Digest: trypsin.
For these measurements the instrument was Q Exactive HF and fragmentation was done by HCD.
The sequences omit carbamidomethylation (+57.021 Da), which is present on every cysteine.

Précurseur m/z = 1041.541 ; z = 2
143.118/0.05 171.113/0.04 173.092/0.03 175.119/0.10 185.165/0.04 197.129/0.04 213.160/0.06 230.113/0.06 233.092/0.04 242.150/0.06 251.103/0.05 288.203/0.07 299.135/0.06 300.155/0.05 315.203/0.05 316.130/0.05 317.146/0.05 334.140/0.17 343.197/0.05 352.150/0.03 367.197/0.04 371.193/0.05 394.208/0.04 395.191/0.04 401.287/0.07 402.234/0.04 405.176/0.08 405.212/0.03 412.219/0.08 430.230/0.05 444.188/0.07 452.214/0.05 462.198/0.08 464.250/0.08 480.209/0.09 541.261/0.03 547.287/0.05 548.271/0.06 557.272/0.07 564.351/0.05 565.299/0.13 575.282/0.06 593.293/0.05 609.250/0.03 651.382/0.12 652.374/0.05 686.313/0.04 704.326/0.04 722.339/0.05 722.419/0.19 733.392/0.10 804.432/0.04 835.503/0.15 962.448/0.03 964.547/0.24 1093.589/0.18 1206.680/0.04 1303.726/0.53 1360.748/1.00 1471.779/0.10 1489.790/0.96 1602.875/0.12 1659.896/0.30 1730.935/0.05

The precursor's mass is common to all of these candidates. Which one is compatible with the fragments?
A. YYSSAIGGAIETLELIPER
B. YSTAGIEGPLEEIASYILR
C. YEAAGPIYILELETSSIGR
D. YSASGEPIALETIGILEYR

Choice B (YSTAGIEGPLEEIASYILR). Matching the b and y ions to the spectrum gives 1 for A, 21 for B, 1 for C and 6 for D.

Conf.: 0.99
Peaks accounted for:
* 143.118 = internal-GI-CO
* 171.113 = internal-GI
* 173.092 = internal-TA
* 175.119 = y_1
* 230.113 = internal-TAG
* 233.092 = b_2-H2O
* 242.150 = internal-AGI
* 251.103 = b_2
* 288.203 = y_2
* 300.155 = internal-GIE
* 317.146 = internal-STAG
* 334.140 = b_3-H2O
* 343.197 = internal-TAGI
* 352.150 = b_3
* 371.193 = internal-AGIE
* 401.287 = y_3
* 405.176 = b_4-H2O
* 452.214 = a_5
* 462.198 = b_5-H2O
* 480.209 = b_5
* 564.351 = y_4
* 565.299 = a_6
* 575.282 = b_6-H2O
* 593.293 = b_6
* 651.382 = y_5
* 704.326 = b_7-H2O
* 722.339 = b_7
* 722.419 = y_6
* 835.503 = y_7
* 964.547 = y_8
* 1093.589 = y_9
* 1206.680 = y_10
* 1303.726 = y_11
* 1360.748 = y_12
* 1471.779 = y_13-H2O
* 1489.790 = y_13
* 1602.875 = y_14
* 1659.896 = y_15
* 1730.935 = y_16